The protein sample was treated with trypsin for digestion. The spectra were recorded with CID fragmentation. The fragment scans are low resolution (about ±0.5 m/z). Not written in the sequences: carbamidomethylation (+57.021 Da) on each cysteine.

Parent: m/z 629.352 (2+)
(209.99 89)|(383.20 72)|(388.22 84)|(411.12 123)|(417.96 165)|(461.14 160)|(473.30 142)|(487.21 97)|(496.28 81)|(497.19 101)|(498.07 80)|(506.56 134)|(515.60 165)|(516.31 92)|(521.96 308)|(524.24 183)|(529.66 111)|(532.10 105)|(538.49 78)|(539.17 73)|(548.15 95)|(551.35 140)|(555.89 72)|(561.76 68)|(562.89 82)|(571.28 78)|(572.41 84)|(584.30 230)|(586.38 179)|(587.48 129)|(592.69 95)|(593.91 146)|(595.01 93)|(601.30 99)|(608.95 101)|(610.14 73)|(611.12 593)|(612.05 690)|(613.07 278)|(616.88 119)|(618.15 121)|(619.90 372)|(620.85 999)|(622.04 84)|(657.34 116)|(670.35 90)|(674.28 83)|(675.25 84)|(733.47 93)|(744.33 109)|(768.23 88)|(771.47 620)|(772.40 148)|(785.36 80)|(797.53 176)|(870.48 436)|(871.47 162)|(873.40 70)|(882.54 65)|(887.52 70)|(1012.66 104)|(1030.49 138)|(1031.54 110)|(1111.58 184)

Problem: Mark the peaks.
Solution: y4+ = 473.30 | y5+ = 586.38 | y6+ = 657.34 | y7+ = 771.47 | y8+ = 870.48 | y9+ = 1030.49 | y10++ = 551.35 | b4+ = 388.22 | b5+ = 487.21 | b6+ = 601.30 | b8+ = 785.36 | b10+ = 1012.66 | b11+ = 1111.58 | b6-NH3+ = 584.30 | b9-NH3+ = 882.54 | prec-H2O++ = 619.90 | y7+ isotope = 772.40 | y8+ isotope = 871.47 | y9+ isotope = 1031.54

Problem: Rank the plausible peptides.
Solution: {"VGACVNALNLVK": "confident, 99%"}

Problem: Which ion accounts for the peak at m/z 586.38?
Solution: m/z 586.38, ion y5+, the last 5 residues (LNLVK), charge 1+.

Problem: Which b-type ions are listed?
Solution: b4, b5, b6, b8, b10 and b11.